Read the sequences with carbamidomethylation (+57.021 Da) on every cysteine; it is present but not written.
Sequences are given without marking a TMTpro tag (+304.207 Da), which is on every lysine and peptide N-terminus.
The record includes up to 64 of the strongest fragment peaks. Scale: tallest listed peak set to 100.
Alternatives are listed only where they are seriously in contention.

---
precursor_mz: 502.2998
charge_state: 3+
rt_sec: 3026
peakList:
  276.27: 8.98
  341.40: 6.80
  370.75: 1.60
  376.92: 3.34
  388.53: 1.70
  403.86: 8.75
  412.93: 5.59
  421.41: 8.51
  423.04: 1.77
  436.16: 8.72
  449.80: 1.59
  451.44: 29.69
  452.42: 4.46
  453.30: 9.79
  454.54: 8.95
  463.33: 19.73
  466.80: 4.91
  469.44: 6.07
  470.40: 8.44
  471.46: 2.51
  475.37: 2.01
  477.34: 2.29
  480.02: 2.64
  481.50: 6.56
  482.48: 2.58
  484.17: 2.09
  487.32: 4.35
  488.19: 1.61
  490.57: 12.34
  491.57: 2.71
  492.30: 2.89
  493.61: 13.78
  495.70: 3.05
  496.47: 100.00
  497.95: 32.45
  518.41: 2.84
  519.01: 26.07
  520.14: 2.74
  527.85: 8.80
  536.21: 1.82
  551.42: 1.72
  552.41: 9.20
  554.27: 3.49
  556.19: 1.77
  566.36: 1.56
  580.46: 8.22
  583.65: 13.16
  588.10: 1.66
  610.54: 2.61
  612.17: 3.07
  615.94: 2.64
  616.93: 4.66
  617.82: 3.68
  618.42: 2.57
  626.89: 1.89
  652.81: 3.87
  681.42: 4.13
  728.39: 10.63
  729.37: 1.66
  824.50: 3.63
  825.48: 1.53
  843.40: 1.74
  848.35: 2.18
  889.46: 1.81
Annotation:
y4++	376.92
b5-H2O++	403.86
b5++	412.93
y1	451.44
y1 13C	452.42
b6++	463.33
parent-H2O+++	496.47
b7-H2O++	519.01
b7++	527.85
y2	580.46
y3	681.42
b5	824.50
b5 13C	825.48
Assignment: ALYTATEK, leaning

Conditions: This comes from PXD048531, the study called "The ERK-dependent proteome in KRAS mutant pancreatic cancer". Species of origin: Homo sapiens. Sample conditions: material: cultured cells; health: pancreatic ductal adenocarcinoma (KRAS mutant); extract: total peptides (global proteome); multiplexed conditions: SCH772984 1 uM vs vehicle (DMSO), 1 h and 24 h; fraction: 8. The peptides result from digestion with trypsin. Mass spectrometer: Orbitrap Fusion Lumos. Fragmentation method: CID. Fragments were measured at unit resolution, so match them within 0.5 m/z.